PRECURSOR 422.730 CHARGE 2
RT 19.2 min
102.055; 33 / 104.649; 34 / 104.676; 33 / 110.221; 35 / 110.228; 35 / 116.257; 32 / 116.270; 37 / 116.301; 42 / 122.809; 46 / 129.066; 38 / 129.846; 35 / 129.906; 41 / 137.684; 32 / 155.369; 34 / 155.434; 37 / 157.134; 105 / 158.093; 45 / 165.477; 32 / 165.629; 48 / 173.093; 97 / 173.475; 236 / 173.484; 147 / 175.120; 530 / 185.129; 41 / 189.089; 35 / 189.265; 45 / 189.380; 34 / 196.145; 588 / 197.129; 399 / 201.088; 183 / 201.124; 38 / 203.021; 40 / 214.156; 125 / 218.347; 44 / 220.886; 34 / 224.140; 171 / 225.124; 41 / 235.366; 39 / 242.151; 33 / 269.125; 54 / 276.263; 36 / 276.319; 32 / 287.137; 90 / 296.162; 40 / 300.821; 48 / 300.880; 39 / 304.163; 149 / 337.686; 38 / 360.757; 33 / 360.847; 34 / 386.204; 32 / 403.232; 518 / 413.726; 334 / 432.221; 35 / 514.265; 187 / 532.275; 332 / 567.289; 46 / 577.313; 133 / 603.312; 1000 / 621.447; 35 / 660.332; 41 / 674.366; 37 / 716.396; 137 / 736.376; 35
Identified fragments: 175.120 y1 +R, 304.163 y2 +E, 403.232 y3 +V, 532.275 y4 +E, 603.312 y5 +A, 716.396 y6 +L, 242.151 b2 +QL, 158.093 y1-17, 287.137 y2-17, 386.204 y3-17, 514.265 y4-18, 224.140 b2-18, 225.124 b2-17, 296.162 b3-17, 214.156 a2, 413.726 p-18^2, 157.134 int LA-28, 173.093 int AE-28, 185.129 int LA, 201.088 int AE, 102.055 E immonium
Top candidate: QLAEVER (0.99)
Modified residues: none | Theoretical neutral mass: 843.4450 Da | Backbone bonds with an ion: 6 of 6 | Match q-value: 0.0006 | Protein match: ATP synthase subunit b (atpF, Q72E00) | Measured neutral mass: 843.445 Da | Order not shown by the fragments: none

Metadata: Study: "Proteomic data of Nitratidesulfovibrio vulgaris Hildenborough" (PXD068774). Taxon: Nitratidesulfovibrio vulgaris str. Hildenborough. The peptides come from proteins digested with trypsin. Instrument used: Orbitrap Fusion. Fragmentation used: HCD.